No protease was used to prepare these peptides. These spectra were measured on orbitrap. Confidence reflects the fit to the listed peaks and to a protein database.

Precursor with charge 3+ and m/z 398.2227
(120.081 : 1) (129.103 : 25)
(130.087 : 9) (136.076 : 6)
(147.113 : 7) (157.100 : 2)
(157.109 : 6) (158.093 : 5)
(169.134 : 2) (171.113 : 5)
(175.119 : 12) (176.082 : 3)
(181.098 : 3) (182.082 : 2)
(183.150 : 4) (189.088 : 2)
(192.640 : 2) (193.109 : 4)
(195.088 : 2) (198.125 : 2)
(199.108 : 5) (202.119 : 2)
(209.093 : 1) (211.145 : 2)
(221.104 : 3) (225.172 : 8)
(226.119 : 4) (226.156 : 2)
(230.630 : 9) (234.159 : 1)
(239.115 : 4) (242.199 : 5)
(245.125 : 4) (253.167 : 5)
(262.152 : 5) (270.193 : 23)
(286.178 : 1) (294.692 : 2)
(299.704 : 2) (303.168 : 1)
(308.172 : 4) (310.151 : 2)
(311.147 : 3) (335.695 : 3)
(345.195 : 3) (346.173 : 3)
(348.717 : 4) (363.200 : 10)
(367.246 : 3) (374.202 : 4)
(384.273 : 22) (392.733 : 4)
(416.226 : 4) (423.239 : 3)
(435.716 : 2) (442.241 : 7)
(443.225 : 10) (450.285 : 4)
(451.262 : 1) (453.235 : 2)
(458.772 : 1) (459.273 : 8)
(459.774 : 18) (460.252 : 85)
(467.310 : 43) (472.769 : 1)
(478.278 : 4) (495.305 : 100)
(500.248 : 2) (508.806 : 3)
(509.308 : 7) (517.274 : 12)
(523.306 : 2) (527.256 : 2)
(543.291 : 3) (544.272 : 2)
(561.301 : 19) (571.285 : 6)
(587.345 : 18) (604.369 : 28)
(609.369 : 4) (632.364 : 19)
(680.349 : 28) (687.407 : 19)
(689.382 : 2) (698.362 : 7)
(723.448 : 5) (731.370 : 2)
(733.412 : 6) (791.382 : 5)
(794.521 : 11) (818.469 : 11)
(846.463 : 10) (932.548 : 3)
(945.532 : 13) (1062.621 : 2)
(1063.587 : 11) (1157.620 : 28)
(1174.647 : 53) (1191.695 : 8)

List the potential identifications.
1) RLPQHTPTSR (high, 99%)

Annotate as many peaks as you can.
175.119 is y1, 262.152 is y2, 363.200 is y3, 460.252 is y4, 230.630 is y4^2, 561.301 is y5, 698.362 is y6, 270.193 is b2, 367.246 is b3, 495.305 is b4, 632.364 is b5, 733.412 is b6, 157.109 is y1-18, 158.093 is y1-17, 245.125 is y2-17, 346.173 is y3-17, 442.241 is y4-18, 443.225 is y4-17, 543.291 is y5-18, 544.272 is y5-17, 680.349 is y6-18, 453.235 is y8-18^2, 253.167 is b2-17, 478.278 is b4-17, 308.172 is b5-17^2, 242.199 is a2, 467.310 is a4, 604.369 is a5, 171.113 is int(TP-28), 181.098 is int(TP-18), 183.150 is int(LP-28), 189.088 is int(TS), 198.125 is int(PQ-28), 199.108 is int(TP), 211.145 is int(LP), 221.104 is int(HT-18), 226.119 is int(PQ), 239.115 is int(HT)

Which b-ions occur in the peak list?
b2, b3, b4, b5 and b6.

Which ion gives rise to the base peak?
The peak at m/z 495.305 is assigned to b4, which represents the first 4 residues (RLPQ), charge 1+.

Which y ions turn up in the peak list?
y1, y2, y3, y4, y5 and y6.